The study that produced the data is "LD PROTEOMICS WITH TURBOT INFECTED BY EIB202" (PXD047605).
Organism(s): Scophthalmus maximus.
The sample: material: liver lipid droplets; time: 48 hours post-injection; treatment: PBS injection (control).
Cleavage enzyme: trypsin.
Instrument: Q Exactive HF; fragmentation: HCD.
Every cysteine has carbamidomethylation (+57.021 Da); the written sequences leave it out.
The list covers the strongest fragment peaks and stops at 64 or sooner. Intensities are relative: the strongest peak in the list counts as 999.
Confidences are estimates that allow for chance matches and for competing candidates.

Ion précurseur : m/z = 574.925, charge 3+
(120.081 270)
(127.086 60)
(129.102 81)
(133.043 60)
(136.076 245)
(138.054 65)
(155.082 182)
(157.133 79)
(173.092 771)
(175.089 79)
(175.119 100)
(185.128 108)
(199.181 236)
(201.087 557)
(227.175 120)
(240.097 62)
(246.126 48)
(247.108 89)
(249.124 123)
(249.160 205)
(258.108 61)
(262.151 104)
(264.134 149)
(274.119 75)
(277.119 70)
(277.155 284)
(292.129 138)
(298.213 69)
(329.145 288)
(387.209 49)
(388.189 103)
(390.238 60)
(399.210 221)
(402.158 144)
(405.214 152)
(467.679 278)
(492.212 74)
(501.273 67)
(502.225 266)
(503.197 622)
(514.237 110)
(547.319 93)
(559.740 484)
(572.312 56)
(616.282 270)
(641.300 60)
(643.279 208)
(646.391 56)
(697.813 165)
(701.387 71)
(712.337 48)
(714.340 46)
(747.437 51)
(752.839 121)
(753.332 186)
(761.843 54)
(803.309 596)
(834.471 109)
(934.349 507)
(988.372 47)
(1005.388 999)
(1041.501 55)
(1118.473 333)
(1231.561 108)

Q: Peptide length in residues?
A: 14 residues in total.

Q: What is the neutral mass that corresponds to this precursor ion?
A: 1721.753 Da, where the mass equals 3 times (m/z − 1.00728).

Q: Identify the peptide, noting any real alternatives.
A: AEQYLIAMCEDHSR
Conf.: near certain

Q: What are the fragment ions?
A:
| m/z | ion |
|---|---|
| 133.043 | Imm-C(cam) |
| 136.076 | Imm-Y |
| 157.133 | internal-IA-CO |
| 173.092 | a2 |
| 175.119 | y1 |
| 185.128 | internal-IA |
| 199.181 | internal-LI-CO |
| 201.087 | b2 |
| 227.175 | internal-LI |
| 240.097 | internal-EQ-H2O |
| 249.160 | internal-YL-CO |
| 258.108 | internal-EQ |
| 262.151 | y2 |
| 264.134 | internal-QY-CO |
| 277.155 | internal-YL |
| 292.129 | internal-QY |
| 298.213 | internal-LIA |
| 329.145 | b3 |
| 390.238 | internal-YLI |
| 399.210 | y3 |
| 402.158 | y6++ |
| 405.214 | internal-QYL |
| 467.679 | y7++ |
| 492.212 | b4 |
| 503.197 | y8++ |
| 514.237 | y4 |
| 559.740 | y9++ |
| 616.282 | y10++ |
| 643.279 | y5 |
| 697.813 | y11++ |
| 752.839 | y12-H2O++ |
| 753.332 | y12-NH3++ |
| 761.843 | y12++ |
| 803.309 | y6 |
| 934.349 | y7 |
| 1005.388 | y8 |
| 1118.473 | y9 |
| 1231.561 | y10 |

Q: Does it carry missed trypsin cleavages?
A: The peptide contains none.

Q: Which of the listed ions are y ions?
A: y1, y2, y3, y4, y5, y6, y7, y8, y9, y10, y11 and y12.

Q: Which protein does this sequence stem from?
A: Bifunctional UDP-N-acetylglucosamine 2-epimerase/N-acetylmannosamine kinase (SMAX5B_007359, A0A2U9BPI2), residues 212 to 225; number of other genes with the same peptide: 2.

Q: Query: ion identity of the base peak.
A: For m/z 1005.388, the assignment is y8: the last 8 residues (AMCEDHSR), charge 1+.